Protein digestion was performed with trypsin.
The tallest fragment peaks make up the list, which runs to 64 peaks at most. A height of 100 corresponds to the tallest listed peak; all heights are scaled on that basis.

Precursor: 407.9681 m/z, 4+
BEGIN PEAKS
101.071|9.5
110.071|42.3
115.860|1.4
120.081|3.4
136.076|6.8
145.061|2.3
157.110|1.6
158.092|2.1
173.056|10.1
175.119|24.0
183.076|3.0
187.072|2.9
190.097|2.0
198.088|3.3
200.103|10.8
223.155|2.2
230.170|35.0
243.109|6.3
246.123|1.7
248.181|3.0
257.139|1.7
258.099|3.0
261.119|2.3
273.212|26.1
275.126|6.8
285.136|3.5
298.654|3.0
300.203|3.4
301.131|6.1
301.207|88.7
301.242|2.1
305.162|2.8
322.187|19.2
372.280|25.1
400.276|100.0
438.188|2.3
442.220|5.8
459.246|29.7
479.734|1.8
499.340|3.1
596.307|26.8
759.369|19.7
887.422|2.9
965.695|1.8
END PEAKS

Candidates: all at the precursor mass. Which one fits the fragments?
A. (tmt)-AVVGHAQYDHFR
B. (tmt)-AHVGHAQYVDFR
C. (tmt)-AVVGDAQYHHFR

(tmt)-AVVGDAQYHHFR, labeled C.

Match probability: 99%
Ion assignments: 175.12 y1; 322.19 y2; 459.25 y3; 596.31 y4; 298.65 y4^2; 759.37 y5; 887.42 y6; 479.73 y7^2; 301.21 b1; 400.28 b2; 499.34 b3; 157.11 y1-H2O; 158.09 y1-NH3; 305.16 y2-NH3; 442.22 y3-NH3; 273.21 a1; 372.28 a2; 145.06 internal GD-CO; 173.06 internal GD; 187.07 internal DA; 200.10 internal AQ; 257.14 internal HF-CO; 275.13 internal HH; 285.14 internal HF; 301.13 internal YH; 438.19 internal YHH; 101.07 imm(Q); 110.07 imm(H); 120.08 imm(F); 136.08 imm(Y); 230.17 cleaved tag